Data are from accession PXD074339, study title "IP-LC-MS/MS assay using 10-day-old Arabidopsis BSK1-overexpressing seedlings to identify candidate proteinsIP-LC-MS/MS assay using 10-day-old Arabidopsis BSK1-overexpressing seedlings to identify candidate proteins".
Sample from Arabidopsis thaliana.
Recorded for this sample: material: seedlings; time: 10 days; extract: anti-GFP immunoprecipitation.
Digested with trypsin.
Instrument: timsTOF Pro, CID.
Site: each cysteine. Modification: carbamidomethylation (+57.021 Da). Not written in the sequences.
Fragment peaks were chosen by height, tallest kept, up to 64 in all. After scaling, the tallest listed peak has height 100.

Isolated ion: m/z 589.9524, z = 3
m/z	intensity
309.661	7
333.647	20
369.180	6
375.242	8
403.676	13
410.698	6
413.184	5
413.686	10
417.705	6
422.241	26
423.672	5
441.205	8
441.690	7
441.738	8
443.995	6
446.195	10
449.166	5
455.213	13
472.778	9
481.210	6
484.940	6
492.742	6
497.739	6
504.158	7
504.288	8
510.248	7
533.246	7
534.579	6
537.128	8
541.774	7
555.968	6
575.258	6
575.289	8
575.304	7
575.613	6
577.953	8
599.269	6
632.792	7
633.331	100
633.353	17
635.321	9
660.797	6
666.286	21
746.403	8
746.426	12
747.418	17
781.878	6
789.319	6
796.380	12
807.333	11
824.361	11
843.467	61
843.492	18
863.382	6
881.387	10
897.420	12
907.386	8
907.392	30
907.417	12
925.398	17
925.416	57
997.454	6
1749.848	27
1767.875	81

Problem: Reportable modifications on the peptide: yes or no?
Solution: None.

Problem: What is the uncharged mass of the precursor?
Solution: With 1.00728 as the proton mass, (m/z − 1.00728) × 3 = 1766.835 Da.

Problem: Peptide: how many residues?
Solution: A total of 15 residues.

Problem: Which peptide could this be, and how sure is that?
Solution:
1. CHRPDASTPIEETVR, probability 99%

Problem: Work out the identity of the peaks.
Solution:
| m/z | ion |
|---|---|
| 333.647 | b_5 2+ |
| 375.242 | y_3 |
| 403.676 | b_7-H2O 2+ |
| 422.241 | y_7 2+ |
| 504.288 | y_4 |
| 533.246 | b_4-H2O |
| 632.792 | b_11 2+ |
| 633.331 | y_5 |
| 666.286 | b_5 |
| 746.403 | y_6 |
| 807.333 | b_7-NH3 |
| 824.361 | b_7 |
| 843.467 | y_7 |
| 907.386 | b_8-H2O |
| 925.398 | b_8 |
| 1767.875 | p |

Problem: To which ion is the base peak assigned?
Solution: The signal at m/z 633.331 corresponds to y_5, namely the last 5 residues (EETVR), charge 1+.

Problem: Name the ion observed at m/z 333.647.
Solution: m/z 333.647, ion b_5 2+, the first 5 residues (CHRPD), charge 2+.

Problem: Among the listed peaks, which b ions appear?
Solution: b5, b7, b8 and b11.